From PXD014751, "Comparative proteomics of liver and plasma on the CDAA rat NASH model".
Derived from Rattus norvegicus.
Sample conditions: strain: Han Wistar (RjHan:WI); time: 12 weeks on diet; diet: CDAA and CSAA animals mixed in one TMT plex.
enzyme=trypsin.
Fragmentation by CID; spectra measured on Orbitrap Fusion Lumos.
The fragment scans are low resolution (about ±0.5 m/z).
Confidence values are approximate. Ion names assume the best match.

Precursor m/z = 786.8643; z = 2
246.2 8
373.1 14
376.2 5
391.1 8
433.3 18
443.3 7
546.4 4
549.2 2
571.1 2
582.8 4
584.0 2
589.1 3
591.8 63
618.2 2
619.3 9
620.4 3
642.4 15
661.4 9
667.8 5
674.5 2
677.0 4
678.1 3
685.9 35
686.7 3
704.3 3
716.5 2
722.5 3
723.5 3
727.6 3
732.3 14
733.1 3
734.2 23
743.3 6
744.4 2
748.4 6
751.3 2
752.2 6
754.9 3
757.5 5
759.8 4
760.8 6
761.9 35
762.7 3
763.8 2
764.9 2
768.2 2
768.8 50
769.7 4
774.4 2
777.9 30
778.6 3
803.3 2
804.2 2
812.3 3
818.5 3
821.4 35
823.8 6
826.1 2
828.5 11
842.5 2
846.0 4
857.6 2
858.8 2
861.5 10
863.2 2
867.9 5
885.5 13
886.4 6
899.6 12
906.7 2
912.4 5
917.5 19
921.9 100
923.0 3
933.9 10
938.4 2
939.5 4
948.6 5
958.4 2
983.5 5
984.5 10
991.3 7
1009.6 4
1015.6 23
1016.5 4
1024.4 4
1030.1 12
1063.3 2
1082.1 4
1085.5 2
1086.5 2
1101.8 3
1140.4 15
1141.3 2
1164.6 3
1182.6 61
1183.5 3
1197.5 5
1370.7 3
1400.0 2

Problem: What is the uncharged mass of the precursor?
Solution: That works out to 1571.714 Da: (m/z − 1.00728) × 2.

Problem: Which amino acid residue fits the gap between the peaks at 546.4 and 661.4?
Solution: They sit 115.0 apart, and that matches aspartate (D) (residue mass 115.0).

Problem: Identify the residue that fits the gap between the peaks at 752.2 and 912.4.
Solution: gap=160.2; residue=cysteine (C) with carbamidomethylation; residue mass=160.0

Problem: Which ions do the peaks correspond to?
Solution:
- y1, 376.2
- y2, 433.3
- y3, 546.4
- y4, 661.4
- y5, 821.4
- y6, 984.5
- y7, 1085.5
- y8, 1182.6
- y8(2+), 591.8
- y9(2+), 642.4
- y10, 1370.7
- y10(2+), 685.9
- b3, 391.1
- b5, 589.1
- b6, 752.2
- b7, 912.4
- b9, 1140.4
- b10, 1197.5
- y5-H2O, 803.3
- y8-H2O, 1164.6
- b3-H2O, 373.1
- b5-H2O, 571.1
- b6-H2O, 734.2
- p-H2O(2+), 777.9
- y7 isotope, 1086.5
- b9 isotope, 1141.3
- y8 isotope, 1183.5

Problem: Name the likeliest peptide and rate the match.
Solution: [Acetyl]-C[Carbamidomethyl]STPTYC[Carbamidomethyl]DLGK[TMT6plex] (confidence 0.99)

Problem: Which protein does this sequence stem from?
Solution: Non-selective voltage-gated ion channel VDAC3 (Vdac3, Q9R1Z0), residues 2 to 12.

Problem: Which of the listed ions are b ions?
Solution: b3, b5, b6, b7, b9 and b10.